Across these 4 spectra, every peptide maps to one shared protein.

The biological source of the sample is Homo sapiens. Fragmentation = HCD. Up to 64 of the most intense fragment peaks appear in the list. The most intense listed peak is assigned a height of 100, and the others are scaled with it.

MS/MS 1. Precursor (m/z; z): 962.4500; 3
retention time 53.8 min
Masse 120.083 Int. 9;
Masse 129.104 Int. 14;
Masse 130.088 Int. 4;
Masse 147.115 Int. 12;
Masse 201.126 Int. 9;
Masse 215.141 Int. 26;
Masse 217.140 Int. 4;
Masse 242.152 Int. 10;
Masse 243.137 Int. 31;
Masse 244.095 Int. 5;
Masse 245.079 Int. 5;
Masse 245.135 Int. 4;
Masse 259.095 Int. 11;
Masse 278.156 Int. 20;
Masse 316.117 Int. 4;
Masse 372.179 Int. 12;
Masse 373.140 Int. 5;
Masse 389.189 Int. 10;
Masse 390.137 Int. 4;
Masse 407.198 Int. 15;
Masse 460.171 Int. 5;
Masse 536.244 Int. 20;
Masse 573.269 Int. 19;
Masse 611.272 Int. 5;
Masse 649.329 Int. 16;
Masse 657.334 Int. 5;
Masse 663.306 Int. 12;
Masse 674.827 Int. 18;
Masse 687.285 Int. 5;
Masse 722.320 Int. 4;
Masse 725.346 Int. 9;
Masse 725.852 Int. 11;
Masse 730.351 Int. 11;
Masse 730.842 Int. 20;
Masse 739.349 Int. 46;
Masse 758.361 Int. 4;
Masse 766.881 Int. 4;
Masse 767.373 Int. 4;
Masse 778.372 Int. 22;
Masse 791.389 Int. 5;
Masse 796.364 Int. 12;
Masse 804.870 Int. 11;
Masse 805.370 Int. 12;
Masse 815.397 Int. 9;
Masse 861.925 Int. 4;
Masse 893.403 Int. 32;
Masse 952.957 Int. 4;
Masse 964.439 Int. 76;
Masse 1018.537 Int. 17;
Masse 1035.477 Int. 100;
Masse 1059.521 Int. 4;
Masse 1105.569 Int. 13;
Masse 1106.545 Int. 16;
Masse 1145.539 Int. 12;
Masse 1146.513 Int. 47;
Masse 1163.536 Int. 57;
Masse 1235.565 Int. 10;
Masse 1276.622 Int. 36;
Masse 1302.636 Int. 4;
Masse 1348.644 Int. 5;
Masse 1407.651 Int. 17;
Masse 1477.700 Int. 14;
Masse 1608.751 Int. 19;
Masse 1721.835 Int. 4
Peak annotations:
1035.477 → y9
964.439 → y8
1163.536 → y10
1146.513 → y10-NH3
1276.622 → y11
893.403 → y7
243.137 → internal EL
215.141 → internal EL-CO
778.372 → y6
278.156 → y2
536.244 → y4
573.269 → y10-H2O++
1407.651 → y12
649.329 → y5
407.198 → y3
129.104 → y1-H2O
372.179 → internal ELE
1145.539 → y20-NH3++
147.115 → y1
259.095 → internal EE
389.189 → y3-H2O
242.152 → internal IQ
201.126 → internal LS
460.171 → internal SNEE
373.140 → internal NEE
244.095 → internal NE
245.079 → internal DE
130.088 → y1-NH3
390.137 → internal EEM
861.925 → b15++
217.140 → internal MI-CO
245.135 → internal MI
316.117 → internal ADE
952.957 → b17-NH3++
Best hit: RGDIHGRNLSNEEMIQAADELEEMK, strong, 90%

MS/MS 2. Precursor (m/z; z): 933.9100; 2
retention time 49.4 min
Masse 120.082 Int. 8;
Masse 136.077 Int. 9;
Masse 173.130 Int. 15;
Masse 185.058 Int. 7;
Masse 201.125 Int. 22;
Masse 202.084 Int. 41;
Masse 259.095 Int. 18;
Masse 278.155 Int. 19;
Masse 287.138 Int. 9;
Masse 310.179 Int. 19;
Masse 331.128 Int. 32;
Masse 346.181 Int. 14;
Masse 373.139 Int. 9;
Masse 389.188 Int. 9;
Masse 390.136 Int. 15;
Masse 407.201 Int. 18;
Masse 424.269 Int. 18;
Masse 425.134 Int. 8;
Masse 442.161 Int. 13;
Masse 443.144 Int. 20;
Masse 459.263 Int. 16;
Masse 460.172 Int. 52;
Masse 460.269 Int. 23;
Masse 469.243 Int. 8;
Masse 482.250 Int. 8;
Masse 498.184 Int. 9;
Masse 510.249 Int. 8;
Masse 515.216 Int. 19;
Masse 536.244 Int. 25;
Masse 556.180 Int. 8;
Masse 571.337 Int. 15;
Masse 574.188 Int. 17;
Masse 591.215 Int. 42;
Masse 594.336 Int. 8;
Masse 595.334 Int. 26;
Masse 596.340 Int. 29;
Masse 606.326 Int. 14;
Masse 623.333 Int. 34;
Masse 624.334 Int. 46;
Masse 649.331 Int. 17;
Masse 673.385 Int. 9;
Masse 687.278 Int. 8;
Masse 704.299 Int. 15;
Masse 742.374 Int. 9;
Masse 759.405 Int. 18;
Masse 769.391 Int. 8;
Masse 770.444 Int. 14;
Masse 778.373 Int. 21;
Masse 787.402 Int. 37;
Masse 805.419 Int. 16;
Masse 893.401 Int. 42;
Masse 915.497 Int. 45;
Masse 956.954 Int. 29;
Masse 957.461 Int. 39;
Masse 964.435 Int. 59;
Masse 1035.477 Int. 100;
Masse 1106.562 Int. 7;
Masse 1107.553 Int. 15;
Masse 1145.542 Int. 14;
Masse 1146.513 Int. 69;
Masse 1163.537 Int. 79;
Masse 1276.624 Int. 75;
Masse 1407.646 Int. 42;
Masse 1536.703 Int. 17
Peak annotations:
1035.477 → y9
1163.537 → y10
1276.624 → y11
1146.513 → y10-NH3
964.435 → y8
460.172 → b4
591.215 → b5
893.401 → y7
202.084 → b2
331.128 → b3
536.244 → y4
778.373 → y6
443.144 → b4-NH3
278.155 → y2
407.201 → y3
259.095 → internal EE
649.331 → y5
574.188 → b5-NH3
1536.703 → y13
390.136 → internal EEM
704.299 → b6
442.161 → b4-H2O
373.139 → internal NEE
389.188 → y3-H2O
687.278 → b6-NH3
185.058 → b2-NH3
Best hit: SNEEMIQAADELEEMK, very strong, 99%

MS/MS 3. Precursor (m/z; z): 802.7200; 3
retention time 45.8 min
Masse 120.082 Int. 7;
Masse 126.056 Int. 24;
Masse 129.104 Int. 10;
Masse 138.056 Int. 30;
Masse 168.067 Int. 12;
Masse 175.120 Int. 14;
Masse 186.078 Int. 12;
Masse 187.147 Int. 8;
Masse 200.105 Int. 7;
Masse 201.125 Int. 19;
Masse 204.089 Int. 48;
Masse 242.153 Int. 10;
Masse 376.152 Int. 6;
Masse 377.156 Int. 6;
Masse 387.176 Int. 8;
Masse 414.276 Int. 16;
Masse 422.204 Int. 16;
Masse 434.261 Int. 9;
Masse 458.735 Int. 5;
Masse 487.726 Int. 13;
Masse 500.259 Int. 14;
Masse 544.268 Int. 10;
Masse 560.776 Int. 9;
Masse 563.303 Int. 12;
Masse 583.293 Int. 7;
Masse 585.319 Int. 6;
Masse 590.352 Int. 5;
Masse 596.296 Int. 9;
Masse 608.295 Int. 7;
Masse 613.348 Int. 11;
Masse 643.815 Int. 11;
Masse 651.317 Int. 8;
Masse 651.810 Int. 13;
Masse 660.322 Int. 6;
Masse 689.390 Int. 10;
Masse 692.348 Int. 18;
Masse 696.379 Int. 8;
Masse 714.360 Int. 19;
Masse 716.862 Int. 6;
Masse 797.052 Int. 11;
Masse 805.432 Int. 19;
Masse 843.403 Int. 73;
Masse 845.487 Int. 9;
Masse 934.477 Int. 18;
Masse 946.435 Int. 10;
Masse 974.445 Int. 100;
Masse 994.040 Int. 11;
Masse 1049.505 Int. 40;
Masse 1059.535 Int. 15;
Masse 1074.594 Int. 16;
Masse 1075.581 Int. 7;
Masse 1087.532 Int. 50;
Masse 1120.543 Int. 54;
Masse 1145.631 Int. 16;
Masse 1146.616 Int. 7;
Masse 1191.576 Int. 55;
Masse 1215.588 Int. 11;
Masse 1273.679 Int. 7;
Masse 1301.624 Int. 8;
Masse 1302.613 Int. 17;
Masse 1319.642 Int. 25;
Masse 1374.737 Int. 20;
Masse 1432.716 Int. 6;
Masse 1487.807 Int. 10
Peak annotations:
974.445 → b8
843.403 → b7
1191.576 → y10
1120.543 → y9
1087.532 → b9
1049.505 → y8
1319.642 → y11
805.432 → y6
714.360 → b6
201.125 → internal LS
692.348 → y5
934.477 → y7
1302.613 → y11-NH3
422.204 → b7++
1059.535 → a9
175.120 → y1
487.726 → b8++
651.810 → y11-NH3++
563.303 → y4
797.052 → precursor-NH3+++
643.815 → b11++
1215.588 → b10
242.153 → internal IQ
544.268 → b9++
560.776 → y9++
596.296 → y10++
434.261 → y3
651.317 → y11-H2O++
1301.624 → y11-H2O
200.105 → internal QA
608.295 → b10++
660.322 → y11++
585.319 → b5
716.862 → y12++
1432.716 → y12
458.735 → y7-H2O++
Best hit: RNLSNEEMIQAADELEEMKR, very strong, 99%

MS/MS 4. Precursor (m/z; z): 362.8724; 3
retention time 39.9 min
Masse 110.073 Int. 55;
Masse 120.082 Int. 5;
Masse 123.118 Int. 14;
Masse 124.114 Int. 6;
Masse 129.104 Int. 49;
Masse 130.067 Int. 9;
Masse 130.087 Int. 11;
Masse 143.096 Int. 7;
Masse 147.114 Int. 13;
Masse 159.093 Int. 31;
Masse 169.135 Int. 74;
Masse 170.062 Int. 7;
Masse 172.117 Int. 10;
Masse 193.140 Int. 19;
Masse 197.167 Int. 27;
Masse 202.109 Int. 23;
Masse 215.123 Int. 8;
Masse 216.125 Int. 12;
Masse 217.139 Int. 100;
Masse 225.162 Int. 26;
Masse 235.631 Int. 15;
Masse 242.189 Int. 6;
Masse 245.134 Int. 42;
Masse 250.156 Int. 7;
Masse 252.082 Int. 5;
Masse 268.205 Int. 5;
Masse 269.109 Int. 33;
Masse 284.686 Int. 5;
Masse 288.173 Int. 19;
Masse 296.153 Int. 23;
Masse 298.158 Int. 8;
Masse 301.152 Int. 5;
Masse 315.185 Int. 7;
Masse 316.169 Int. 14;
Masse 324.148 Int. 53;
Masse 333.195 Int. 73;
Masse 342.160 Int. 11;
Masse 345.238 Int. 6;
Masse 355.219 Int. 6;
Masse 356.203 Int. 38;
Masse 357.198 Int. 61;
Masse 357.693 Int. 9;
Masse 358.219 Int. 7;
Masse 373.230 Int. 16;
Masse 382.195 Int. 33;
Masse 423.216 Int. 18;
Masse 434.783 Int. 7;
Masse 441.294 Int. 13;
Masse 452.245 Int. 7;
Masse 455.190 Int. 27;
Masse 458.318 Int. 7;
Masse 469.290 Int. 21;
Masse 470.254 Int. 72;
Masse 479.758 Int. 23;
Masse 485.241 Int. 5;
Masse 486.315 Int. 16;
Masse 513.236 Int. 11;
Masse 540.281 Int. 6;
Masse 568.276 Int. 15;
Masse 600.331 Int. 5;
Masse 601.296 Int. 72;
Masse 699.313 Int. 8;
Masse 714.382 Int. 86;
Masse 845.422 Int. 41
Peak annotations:
217.139 → internal LM-CO
714.382 → y5
333.195 → y2
601.296 → y4
470.254 → y3
357.198 → precursor-NH3+++
110.073 → immonium H
324.148 → internal HW
129.104 → y1-H2O
245.134 → internal LM
845.422 → y6
356.203 → b3-NH3
382.195 → internal IMH
269.109 → internal MH
159.093 → immonium W
455.190 → internal MHW
225.162 → b2-NH3
296.153 → internal HW-CO
479.758 → y7++
469.290 → b4-NH3
423.216 → y6++
373.230 → b3
486.315 → b4
235.631 → y3++
568.276 → internal IMHW
316.169 → y2-NH3
147.114 → y1
513.236 → internal MIMH
130.087 → y1-NH3
357.693 → y5++
452.245 → y3-H2O
315.185 → y2-H2O
358.219 → internal LMI
458.318 → a4
242.189 → b2
355.219 → b3-H2O
345.238 → a3
600.331 → b5-NH3
301.152 → y4++
Best hit: KLMIMHWK, very strong, 99%

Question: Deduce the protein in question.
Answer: Transcription elongation factor A protein-like 1 (TCEAL1, Q15170).

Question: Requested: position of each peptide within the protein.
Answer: RGDIHGRNLSNEEMIQAADELEEMK (114-138), RNLSNEEMIQAADELEEMKR (120-139), SNEEMIQAADELEEMK (123-138), KLMIMHWK (143-150).

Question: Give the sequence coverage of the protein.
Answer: They cover 21% of the protein, 34 of its 159 residues.